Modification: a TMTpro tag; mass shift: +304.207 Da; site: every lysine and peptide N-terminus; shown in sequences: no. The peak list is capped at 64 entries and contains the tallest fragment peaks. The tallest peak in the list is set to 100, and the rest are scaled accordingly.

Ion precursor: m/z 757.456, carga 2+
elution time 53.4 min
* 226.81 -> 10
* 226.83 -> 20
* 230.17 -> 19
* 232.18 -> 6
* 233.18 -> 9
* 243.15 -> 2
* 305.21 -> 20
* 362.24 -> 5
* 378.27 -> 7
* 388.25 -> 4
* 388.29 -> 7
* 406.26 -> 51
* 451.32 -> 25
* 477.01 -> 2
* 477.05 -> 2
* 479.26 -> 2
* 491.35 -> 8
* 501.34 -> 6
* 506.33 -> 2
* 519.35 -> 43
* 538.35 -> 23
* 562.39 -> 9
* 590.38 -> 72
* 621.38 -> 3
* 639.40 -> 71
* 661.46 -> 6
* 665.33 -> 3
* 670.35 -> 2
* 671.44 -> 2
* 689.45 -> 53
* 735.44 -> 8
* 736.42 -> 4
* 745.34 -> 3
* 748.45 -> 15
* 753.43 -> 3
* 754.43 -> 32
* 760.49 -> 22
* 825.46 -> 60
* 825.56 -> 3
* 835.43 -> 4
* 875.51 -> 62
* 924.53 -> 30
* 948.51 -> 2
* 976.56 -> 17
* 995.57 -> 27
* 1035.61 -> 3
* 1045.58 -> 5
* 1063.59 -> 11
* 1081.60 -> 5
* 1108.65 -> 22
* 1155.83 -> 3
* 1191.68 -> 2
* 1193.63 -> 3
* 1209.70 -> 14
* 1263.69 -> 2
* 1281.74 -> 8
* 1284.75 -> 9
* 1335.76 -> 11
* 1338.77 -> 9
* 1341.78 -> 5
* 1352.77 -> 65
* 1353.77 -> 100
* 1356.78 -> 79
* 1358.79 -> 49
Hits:
1) TLAVADTSK - high
Modified residues: only the fixed ones
Identified fragments: 590.38 (b3), 639.40 (y3), 875.51 (b6), 825.46 (y5), 689.45 (b4), 406.26 (b1), 519.35 (b2), 754.43 (y4), 924.53 (y6), 995.57 (y7), 451.32 (y1), 538.35 (y2), 760.49 (b5), 1108.65 (y8), 305.21 (cleaved tag), 976.56 (b7), 748.45 (precursor-H2O++), 1063.59 (b8), 562.39 (a3), 491.35 (a2), 378.27 (a1), 661.46 (a4), 501.34 (b2-H2O), 1045.58 (b8-H2O), 1035.61 (a8), 621.38 (y3-H2O), 671.44 (b4-H2O)

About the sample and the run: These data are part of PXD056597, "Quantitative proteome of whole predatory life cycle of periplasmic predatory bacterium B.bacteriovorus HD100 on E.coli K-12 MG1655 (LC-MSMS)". This sample is of Bdellovibrio bacteriovorus HD100 origin. Recorded for this sample: strain: HD100 and K-12 MG1655; material: cell pellet; genotype: wild type; medium: Ca/HEPES buffer. Digestion enzyme: trypsin. The instrument used was Orbitrap Fusion Lumos.